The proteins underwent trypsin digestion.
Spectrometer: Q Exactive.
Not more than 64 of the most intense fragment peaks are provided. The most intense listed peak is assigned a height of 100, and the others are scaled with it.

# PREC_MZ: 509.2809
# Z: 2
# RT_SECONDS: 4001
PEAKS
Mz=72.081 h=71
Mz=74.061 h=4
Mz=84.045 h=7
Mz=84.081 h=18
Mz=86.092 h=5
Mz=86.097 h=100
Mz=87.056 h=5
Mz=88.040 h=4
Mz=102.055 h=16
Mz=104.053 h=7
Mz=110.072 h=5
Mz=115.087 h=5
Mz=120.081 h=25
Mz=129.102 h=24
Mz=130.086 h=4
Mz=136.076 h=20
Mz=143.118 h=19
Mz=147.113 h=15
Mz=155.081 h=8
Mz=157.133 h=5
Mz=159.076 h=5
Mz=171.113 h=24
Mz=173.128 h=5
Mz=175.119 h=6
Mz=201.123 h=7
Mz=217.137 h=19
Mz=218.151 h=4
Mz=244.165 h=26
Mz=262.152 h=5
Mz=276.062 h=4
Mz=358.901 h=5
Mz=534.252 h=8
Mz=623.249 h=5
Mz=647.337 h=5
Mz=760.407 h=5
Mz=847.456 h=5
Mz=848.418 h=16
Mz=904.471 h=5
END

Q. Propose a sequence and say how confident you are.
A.
- IGSLISNDAK	99%

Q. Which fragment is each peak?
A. imm. L/I 86.097; y1-18 129.102; b2 171.113; a2 143.118; imm. K-17 84.081; y1 147.113; y5 534.252; y2-17 201.123; y6 647.337; y8 847.456; y9 904.471; imm. N 87.056; y1-17 130.086; y2 218.151; imm. D 88.040

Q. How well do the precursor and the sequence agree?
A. The error is -2.9 ppm relative to the theoretical m/z of 509.2824.

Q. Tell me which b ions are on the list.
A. b2.